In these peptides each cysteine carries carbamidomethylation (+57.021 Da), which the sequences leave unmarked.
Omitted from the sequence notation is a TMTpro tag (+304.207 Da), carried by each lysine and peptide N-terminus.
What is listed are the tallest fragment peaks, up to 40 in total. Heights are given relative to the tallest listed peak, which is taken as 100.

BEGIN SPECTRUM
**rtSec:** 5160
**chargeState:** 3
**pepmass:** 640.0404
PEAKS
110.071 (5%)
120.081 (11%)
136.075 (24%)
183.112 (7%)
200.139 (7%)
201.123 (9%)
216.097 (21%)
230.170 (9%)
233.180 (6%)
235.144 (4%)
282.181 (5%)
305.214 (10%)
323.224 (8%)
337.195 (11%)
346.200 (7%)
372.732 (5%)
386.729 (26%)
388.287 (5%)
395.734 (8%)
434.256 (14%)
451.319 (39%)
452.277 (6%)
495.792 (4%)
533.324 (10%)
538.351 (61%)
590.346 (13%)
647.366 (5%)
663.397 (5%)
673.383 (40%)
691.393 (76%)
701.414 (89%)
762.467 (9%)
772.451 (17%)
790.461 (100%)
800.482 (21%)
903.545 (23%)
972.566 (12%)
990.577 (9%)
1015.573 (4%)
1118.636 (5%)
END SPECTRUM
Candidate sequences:
  EVGTVLSQVYSK 0.99
Formula: C74[13C]14H146N16[15N]4O26; Calculated monoisotopic mass: 1917.1068 Da; Backbone bonds with an ion: 11 of 11; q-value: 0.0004; Taxon: Homo sapiens; Neutral mass: 1917.099 Da; Residues the ladder does not order: none
Peak annotations:
- 136.08: imm. Y
- 183.11: internal TV-18
- 201.12: internal TV
- 216.10: internal SQ
- 305.21: tag ion
- 434.26: b1
- 451.32: y1
- 533.32: b2
- 538.35: y2
- 590.35: b3
- 663.40: a4
- 673.38: b4-18
- 691.39: b4
- 701.41: y3
- 762.47: a5
- 772.45: b5-18
- 790.46: b5
- 800.48: y4
- 903.55: b6
- 972.57: b7-18
- 990.58: b7
- 1015.57: y6
- 1118.64: b8

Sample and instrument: The biological source of the sample is Homo sapiens. The digestion used trypsin. Instrument: Orbitrap Exploris 480; fragmentation: HCD.